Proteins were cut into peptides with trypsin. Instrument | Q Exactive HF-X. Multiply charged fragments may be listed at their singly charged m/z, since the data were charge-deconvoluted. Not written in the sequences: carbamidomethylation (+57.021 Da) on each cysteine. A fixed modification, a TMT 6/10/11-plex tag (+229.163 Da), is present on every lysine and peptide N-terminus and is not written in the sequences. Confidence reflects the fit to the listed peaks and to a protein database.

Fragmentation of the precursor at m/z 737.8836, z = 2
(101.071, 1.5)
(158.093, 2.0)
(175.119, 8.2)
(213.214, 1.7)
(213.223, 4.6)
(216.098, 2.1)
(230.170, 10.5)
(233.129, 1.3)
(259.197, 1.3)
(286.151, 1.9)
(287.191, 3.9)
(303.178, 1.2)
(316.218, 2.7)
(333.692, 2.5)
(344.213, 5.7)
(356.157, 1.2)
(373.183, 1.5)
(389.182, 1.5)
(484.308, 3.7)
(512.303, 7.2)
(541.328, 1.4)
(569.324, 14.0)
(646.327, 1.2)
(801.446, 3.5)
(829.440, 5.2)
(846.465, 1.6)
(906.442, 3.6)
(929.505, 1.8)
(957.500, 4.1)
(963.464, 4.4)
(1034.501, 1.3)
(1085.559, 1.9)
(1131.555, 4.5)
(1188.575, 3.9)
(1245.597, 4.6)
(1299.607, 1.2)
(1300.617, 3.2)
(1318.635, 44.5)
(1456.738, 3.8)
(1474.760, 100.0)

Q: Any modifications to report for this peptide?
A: No.

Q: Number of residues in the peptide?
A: Number of residues: 12.

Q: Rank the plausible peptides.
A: GGPAGPYQQSQR, probability 99%

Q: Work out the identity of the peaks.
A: {"101.071": "imm. Q", "158.093": "y1-NH3", "175.119": "y1", "230.170": "intact tag", "259.197": "a1", "286.151": "y2-NH3", "287.191": "b1", "303.178": "y2", "316.218": "a2", "344.213": "b2", "373.183": "y3-NH3", "389.182": "int. PYQ", "484.308": "a4", "512.303": "b4", "541.328": "a5", "569.324": "b5", "646.327": "y5", "801.446": "a7", "829.440": "b7", "906.442": "y7", "929.505": "a8", "957.500": "b8", "963.464": "y8", "1034.501": "y9", "1085.559": "b9", "1131.555": "y10", "1188.575": "y11", "1474.760": "p"}

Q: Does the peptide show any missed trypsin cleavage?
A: No site was missed.

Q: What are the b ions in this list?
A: b1, b2, b4, b5, b7, b8 and b9.